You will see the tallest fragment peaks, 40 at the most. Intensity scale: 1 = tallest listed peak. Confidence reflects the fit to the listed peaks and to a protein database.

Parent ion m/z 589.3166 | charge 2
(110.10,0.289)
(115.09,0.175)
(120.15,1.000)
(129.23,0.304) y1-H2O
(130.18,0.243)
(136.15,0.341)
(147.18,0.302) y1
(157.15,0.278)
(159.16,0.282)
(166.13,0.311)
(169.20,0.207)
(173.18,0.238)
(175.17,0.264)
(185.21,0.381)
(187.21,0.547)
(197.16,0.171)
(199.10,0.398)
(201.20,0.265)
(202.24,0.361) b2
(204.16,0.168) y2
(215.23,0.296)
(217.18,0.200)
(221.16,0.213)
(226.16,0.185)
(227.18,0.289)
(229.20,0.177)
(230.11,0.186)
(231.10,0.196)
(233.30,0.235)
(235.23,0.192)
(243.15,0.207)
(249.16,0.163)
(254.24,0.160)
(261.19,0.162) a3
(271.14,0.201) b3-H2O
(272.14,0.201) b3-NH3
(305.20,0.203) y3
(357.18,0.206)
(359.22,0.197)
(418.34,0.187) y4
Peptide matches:
1) SNSLNMILTGK | 99%
Calculated monoisotopic mass: 1176.6173 Da; Precursor mass error: +1.2 ppm; Protein: Trifunctional enzyme subunit alpha, mitochondrial (410325, A0A7M7R7K7); Protein positions: 196-206; Protein's organism: Apis mellifera; Neutral mass: 1176.619 Da; Cleavage: one end was not made by the enzyme; Order not shown by the fragments: S1-N2, S3-I7

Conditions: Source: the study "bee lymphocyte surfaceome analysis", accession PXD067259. The biological source of the sample is Apis mellifera. Sample details: material: hemocytes; extract: cell-surface tryptic shaving peptides. The peptides come from proteins digested with trypsin. Data were collected with HCD fragmentation on Orbitrap Exploris 240. Fragment masses are of low resolution, good to about 0.5 m/z.